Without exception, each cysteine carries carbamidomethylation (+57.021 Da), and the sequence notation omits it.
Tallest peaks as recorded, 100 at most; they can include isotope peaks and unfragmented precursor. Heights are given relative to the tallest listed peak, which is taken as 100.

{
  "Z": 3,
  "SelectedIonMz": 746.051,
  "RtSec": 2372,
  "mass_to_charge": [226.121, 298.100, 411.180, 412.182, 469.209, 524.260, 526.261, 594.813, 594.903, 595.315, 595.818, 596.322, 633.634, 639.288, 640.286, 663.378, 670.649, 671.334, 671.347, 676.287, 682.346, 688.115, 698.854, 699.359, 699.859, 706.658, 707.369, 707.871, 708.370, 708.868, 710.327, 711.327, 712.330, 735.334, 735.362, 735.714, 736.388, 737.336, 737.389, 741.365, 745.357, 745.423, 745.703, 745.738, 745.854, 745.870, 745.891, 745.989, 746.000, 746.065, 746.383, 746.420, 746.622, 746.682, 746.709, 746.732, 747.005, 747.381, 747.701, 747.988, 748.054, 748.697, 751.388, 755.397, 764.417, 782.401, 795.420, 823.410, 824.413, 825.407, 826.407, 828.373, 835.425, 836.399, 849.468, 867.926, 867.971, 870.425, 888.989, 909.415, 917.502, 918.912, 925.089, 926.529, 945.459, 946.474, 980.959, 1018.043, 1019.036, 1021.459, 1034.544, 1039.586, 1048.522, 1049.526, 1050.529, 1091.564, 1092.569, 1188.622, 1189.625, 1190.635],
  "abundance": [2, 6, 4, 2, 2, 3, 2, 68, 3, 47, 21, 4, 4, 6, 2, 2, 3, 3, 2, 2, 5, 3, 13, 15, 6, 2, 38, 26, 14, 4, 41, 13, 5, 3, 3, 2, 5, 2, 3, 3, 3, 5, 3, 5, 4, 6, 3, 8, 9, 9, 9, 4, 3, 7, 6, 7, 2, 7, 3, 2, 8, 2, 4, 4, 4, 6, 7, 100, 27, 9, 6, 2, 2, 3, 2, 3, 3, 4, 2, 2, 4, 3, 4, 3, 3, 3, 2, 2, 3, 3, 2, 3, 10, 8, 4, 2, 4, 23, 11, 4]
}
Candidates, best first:
1) CHILDALPQPGGQLSELYPK, probability 99%
Chemical formula: C100H158N26O30S; Backbone bonds with an ion: 11 of 19; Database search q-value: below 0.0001; Source protein: Ferredoxin--NADP reductase (NU08_1107, A0A444W374); Position in protein: 29-48; Observed mass: 2235.131 Da
Annotated peaks: 298.100 b2; 411.180 b3; 412.182 b3 iso1; 524.260 b4; 594.813 y11++; 595.315 y11++ iso1; 595.818 y11++ iso2; 596.322 y11++ iso3; 639.288 b5; 698.854 y13-NH3++; 699.359 y13-NH3++ iso1; 699.859 y13-NH3++ iso2; 707.369 y13++; 707.871 y13++ iso1; 708.370 y13++ iso2; 708.868 y13++ iso3; 710.327 b6; 711.327 b6 iso1; 712.330 b6 iso2; 736.388 y6; 737.389 y6 iso1; 755.397 y14-NH3++; 795.420 a7; 823.410 b7; 824.413 b7 iso1; 849.468 y7; 1034.544 y9; 1048.522 b9; 1049.526 b9 iso1; 1050.529 b9 iso2; 1091.564 y10; 1188.622 y11; 1189.625 y11 iso1; 1190.635 y11 iso2

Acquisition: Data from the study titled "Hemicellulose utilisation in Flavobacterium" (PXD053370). Origin (species): Flavobacterium sp. F52. Protein digestion was performed with trypsin. MS instrument: Orbitrap Fusion.